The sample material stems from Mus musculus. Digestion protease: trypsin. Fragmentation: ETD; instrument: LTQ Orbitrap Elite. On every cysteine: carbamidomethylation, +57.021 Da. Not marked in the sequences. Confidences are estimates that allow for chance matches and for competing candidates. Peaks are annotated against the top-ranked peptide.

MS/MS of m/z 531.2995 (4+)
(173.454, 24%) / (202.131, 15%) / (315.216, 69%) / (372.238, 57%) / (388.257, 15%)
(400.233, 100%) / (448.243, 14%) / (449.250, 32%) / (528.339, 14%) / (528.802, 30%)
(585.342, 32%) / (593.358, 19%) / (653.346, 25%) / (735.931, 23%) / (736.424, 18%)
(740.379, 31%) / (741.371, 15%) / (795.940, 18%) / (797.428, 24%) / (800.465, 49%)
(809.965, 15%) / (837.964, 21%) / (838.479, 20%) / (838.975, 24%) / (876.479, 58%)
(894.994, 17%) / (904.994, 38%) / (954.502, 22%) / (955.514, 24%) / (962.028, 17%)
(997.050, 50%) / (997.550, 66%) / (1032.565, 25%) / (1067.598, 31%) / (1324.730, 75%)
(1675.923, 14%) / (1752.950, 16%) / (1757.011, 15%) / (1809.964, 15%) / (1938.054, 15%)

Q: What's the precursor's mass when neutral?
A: In daltons, 2121.169, from (m/z − 1.00728) × 4.

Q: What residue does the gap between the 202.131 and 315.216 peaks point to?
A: The match is leucine or isoleucine (L/I): gap 113.085, residue mass 113.084.

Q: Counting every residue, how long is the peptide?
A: It has 20 residues.

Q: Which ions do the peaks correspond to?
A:
mz,ion
388.257,y4
202.131,z2
315.216,z3
372.238,z4
528.339,z5
400.233,z8 2+
528.802,z10 2+
585.342,z11 2+
735.931,z14 2+
837.964,z16 2+
894.994,z17 2+
449.250,c4
653.346,c6
740.379,c7
954.502,c9
1067.598,c10
1324.730,c12
876.479,c16 2+
904.994,c17 2+
997.050,c19 2+
800.465,z8+H
448.243,c4-H
955.514,c9 isotope
997.550,c19 2+ isotope

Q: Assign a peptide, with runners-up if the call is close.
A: GIFNGFSITLKEDGVRGLAK (high, 99%)

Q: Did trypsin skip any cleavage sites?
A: Cleavage did not occur after K11 and R16; the total is 2.

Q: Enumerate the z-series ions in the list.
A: z2, z3, z4, z5, z8, z10, z11, z14, z16 and z17.

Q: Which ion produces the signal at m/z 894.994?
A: That peak, m/z 894.994, is z17 2+: the last 17 residues (NGFSITLKEDGVRGLAK), charge 2+.